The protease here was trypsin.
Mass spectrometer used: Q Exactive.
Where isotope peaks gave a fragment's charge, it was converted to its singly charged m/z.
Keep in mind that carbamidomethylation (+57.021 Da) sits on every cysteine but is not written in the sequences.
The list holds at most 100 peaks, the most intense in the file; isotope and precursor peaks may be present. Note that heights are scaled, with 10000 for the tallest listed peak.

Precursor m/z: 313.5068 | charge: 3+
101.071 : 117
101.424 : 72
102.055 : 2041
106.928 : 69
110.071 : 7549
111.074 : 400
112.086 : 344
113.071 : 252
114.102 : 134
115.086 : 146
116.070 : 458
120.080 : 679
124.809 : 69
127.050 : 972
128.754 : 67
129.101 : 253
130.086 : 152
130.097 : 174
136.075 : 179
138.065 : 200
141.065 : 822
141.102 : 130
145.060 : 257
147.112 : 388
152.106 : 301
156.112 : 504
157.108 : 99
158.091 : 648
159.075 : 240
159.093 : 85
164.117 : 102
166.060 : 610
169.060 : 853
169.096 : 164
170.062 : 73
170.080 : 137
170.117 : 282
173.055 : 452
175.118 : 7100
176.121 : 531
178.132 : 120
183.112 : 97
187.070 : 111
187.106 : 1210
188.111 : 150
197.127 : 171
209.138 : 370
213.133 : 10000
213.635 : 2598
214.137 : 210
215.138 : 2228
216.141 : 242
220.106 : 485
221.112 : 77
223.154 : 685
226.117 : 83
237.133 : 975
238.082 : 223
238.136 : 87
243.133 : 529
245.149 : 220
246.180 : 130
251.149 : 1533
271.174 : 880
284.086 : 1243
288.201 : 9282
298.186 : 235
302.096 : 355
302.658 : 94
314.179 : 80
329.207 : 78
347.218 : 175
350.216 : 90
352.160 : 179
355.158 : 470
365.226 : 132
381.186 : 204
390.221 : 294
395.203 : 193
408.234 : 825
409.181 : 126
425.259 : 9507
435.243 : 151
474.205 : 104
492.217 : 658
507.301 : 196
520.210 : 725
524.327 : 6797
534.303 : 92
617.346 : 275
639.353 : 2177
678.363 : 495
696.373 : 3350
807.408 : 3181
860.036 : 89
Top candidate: LEGDVHLR
Confidence in the match: 99%
Chemical formula: C40H67N13O13
Calculated monoisotopic mass: 937.4981 Da
Mass error: +0.5 ppm
Matched intensity: 85%
Measured neutral mass: 937.499 Da
What each peak is: imm(E) = 102.055; imm(H) = 110.071; imm(H) M+1 = 111.074; imm(R-NH3) = 112.086; internal-GD-CO = 145.060; y1-H2O = 157.108; y1-NH3 = 158.091; internal-EG-CO = 159.075; y1-NH3 M+1 = 159.093; internal-EG-H2O = 169.060; internal-EG-H2O M+1 = 170.062; internal-GD = 173.055; y1 = 175.118; y1 M+1 = 176.121; internal-EG = 187.070; internal-VH-CO = 209.138; y3^2+ = 213.133; y3^2+ M+1 = 213.635; y3^2+ M+2 = 214.137; a2 = 215.138; a2 M+1 = 216.141; internal-HL-CO = 223.154; internal-VH = 237.133; internal-VH M+1 = 238.136; b2 = 243.133; internal-HL = 251.149; y2-NH3 = 271.174; internal-EGD-H2O = 284.086; y2 = 288.201; internal-EGD = 302.096; internal-VHL = 350.216; internal-DVH = 352.160; y3-NH3 = 408.234; internal-GDVH = 409.181; y3 = 425.259; y4-NH3 = 507.301; y4 = 524.327; y5 = 639.353; y6-H2O = 678.363; y6 = 696.373; y7-H2O = 807.408